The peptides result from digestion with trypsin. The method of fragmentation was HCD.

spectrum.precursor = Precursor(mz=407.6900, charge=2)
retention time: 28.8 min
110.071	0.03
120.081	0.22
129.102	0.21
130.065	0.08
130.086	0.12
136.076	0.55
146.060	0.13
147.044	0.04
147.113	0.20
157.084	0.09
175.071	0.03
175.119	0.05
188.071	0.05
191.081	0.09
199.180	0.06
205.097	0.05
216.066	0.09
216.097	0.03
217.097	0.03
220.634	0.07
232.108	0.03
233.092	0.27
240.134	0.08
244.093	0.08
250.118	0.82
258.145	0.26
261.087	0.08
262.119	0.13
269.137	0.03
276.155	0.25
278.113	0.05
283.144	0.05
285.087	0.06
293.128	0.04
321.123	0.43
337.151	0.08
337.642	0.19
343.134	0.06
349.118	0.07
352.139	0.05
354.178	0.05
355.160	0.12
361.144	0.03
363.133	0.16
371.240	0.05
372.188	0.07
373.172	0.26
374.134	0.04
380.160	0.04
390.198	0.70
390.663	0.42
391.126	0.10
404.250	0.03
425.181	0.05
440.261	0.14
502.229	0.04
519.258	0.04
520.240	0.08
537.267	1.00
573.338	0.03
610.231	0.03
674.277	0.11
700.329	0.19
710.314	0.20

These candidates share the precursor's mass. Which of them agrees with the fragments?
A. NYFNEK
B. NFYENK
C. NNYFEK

(A)
Matched b and y ions stand at 8 for A, 5 for B and 3 for C.

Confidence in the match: 99%
Peak identities:
y4: 537.267
a2: 250.118
y3: 390.198
imm(Y): 136.076
y3-NH3: 373.172
y2-H2O: 258.145
y2: 276.155
imm(F): 120.081
y1-H2O: 129.102
y1: 147.113
y5: 700.329
FN internal: 262.119
y1-NH3: 130.086
b2-NH3: 261.087
y4-NH3: 520.240
NE internal: 244.093
y3-H2O: 372.188
b2: 278.113
b3: 425.181
y4-H2O: 519.258
NE-CO internal: 216.097
y4^2: 269.137